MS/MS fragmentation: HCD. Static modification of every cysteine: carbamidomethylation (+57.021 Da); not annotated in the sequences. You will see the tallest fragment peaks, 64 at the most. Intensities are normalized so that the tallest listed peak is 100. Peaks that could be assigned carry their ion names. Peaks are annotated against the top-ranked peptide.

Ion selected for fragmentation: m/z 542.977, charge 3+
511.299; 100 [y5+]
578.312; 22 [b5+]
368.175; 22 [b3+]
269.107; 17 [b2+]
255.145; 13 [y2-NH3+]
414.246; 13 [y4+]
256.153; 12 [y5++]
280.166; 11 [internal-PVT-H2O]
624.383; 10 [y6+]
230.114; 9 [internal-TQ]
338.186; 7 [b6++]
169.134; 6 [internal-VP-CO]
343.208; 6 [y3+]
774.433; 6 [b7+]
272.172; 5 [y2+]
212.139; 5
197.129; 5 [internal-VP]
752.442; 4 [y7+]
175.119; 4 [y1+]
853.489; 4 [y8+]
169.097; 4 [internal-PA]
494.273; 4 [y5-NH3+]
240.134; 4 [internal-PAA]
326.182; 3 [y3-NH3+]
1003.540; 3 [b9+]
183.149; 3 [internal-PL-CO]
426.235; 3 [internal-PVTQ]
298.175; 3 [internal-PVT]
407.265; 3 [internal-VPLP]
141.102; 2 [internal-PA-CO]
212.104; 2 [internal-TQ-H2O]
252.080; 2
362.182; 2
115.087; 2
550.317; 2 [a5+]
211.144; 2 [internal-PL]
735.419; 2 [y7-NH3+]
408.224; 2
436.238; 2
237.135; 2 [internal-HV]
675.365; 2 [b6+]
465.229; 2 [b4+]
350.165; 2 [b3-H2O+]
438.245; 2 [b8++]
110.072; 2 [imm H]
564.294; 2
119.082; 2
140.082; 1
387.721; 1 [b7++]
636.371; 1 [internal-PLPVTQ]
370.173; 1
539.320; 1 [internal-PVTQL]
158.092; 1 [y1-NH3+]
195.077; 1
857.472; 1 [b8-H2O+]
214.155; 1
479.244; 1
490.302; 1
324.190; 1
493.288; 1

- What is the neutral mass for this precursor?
  Subtract 1.00728 from the m/z and multiply the result by 3: 1625.909 Da.

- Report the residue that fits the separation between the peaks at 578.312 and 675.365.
  The spacing comes out at 97.053. That corresponds to proline (P), residue mass 97.053.

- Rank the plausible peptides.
  1. MHVPLPVTQLPAAPR [almost certain, 99%]

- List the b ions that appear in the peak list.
  b2, b3, b4, b5, b6, b7, b8 and b9.

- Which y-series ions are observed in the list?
  y1, y2, y3, y4, y5, y6, y7 and y8.